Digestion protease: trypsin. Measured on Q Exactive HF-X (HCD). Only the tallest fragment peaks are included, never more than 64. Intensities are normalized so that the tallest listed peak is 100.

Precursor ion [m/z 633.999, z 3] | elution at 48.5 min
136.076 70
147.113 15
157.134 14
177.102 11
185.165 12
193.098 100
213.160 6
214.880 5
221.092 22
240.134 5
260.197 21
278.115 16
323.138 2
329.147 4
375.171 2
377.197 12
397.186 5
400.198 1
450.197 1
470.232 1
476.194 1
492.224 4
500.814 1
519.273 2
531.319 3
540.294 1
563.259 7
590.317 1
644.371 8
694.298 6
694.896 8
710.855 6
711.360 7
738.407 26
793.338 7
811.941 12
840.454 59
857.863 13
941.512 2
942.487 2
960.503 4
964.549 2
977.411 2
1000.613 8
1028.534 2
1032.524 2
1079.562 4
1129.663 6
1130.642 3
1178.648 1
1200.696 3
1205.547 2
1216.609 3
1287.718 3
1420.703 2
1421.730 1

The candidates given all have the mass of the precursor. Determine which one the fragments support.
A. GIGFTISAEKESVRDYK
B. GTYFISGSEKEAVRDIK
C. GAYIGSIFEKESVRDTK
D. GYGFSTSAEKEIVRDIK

D, sequence GYGFSTSAEKEIVRDIK. Number of matched b and y ions: 2 for A, 3 for B, 1 for C and 14 for D.

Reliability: 99%
Fragment annotation: 193.098 -> a_2, 136.076 -> imm Y, 840.454 -> y_15++, 738.407 -> y_13++, 221.092 -> b_2, 260.197 -> y_2, 278.115 -> b_3, 147.113 -> y_1, 185.165 -> int. IV-CO, 811.941 -> y_14++, 694.896 -> y_12++, 644.371 -> y_11++, 1000.613 -> y_8, 1129.663 -> y_9, 213.160 -> int. IV, 1287.718 -> y_11, 1200.696 -> y_10, 500.814 -> y_8++
Probable second peptide in the scan: LAEQAERYDEMADAMR, charge 3, m/z 633.62; its peaks: 377.197 -> y_3, 492.224 -> y_4, 563.259 -> y_5, 694.298 -> y_6, 1205.547 -> b_10